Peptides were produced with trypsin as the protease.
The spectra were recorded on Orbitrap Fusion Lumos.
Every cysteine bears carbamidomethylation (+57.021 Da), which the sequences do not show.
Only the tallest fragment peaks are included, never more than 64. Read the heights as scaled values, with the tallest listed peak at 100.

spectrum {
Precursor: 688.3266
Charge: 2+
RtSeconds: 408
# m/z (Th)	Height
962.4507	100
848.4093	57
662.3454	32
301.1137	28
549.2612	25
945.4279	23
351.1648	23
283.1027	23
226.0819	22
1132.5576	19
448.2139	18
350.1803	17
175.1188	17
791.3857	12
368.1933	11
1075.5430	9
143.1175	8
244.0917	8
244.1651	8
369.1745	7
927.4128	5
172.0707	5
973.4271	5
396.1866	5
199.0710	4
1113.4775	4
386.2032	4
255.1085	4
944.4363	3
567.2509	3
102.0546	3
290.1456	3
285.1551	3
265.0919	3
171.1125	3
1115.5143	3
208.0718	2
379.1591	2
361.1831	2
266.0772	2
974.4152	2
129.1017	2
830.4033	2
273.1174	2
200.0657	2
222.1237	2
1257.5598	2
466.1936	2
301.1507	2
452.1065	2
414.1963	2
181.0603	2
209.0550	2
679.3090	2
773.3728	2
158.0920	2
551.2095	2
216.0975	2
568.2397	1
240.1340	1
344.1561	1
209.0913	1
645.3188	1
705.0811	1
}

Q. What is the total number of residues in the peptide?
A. Length: 13 residues.

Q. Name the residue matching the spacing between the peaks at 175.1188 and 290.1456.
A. The gap equals 115.0268 and corresponds to aspartate (D), which has a residue mass of 115.0269.

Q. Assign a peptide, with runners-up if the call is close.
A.
1. ENGINGELTSADR (0.99)

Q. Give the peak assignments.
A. 962.4507: y9, 848.4093: y8, 662.3454: y6, 301.1137: b3, 549.2612: y5, 945.4279: y9-NH3, 283.1027: b3-H2O, 226.0819: b2-H2O, 1132.5576: y11, 448.2139: y4, 175.1188: y1, 791.3857: y7, 1075.5430: y10, 143.1175: int(GI-CO), 244.0917: b2, 172.0707: int(NG), 396.1866: b4-H2O, 386.2032: a4, 944.4363: y9-H2O, 567.2509: b6-H2O, 102.0546: a1, 290.1456: y2, 285.1551: int(NGI), 171.1125: int(GI), 361.1831: y3, 830.4033: y8-H2O, 273.1174: a3, 414.1963: b4, 773.3728: y7-H2O, 158.0920: y1-NH3, 216.0975: a2, 568.2397: b6-NH3, 344.1561: y3-NH3, 645.3188: y6-NH3

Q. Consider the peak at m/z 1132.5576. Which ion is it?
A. m/z 1132.5576 is assigned as y11, that is, the last 11 residues (GINGELTSADR), charge 1+.